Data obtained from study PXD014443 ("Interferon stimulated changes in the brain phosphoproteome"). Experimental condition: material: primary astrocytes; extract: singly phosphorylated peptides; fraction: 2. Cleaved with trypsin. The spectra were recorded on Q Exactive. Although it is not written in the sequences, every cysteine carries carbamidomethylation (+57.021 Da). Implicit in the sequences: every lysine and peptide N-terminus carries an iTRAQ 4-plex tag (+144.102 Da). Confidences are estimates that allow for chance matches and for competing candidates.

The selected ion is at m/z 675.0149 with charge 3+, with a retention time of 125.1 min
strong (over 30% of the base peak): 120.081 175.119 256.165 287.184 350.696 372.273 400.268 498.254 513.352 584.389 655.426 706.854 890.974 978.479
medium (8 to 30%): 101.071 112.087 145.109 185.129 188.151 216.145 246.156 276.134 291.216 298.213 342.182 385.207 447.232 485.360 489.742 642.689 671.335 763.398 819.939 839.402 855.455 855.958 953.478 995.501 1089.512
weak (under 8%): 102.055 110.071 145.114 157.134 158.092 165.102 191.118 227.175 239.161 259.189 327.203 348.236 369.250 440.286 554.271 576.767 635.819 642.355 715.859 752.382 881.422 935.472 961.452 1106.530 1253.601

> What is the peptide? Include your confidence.
AALLAAFQPES[Phospho]PRSNAR
Estimated confidence: 99%

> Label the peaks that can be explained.
* 400.268 = b_3
* 120.081 = F immonium
* 350.696 = y_6++
* 287.184 = b_2
* 498.254 = y_9-H3PO4++
* 584.389 = b_5
* 706.854 = y_13-H3PO4++
* 175.119 = y_1
* 655.426 = b_6
* 513.352 = b_4
* 372.273 = a_3
* 256.165 = internal-LAA
* 763.398 = y_14-H3PO4++
* 145.109 = tag ion
* 216.145 = b_1
* 855.958 = y_16-H3PO4++ iso1
* 671.335 = y_12-H3PO4++
* 995.501 = y_9-H3PO4
* 188.151 = a_1
* 819.939 = y_15-H3PO4++
* 298.213 = internal-ALL
* 185.129 = internal-AL
* 101.071 = Q immonium
* 276.134 = internal-FQ
* 447.232 = y_4
* 385.207 = y_7-H3PO4++
* 246.156 = y_2
* 855.455 = y_16-H3PO4++
* 342.182 = y_6-NH3++
* 112.087 = R-NH3 immonium
* 485.360 = a_4
* 635.819 = y_11-H3PO4++
* 369.250 = internal-ALLA
* 157.134 = internal-AL-CO
* 259.189 = a_2
* 102.055 = E immonium
* 642.355 = parent-H3PO4+++
* 158.092 = y_1-NH3
* 227.175 = internal-LL

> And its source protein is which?
Protein DOP1B (Dop1b, Q3UHQ6), residues 1157 to 1173.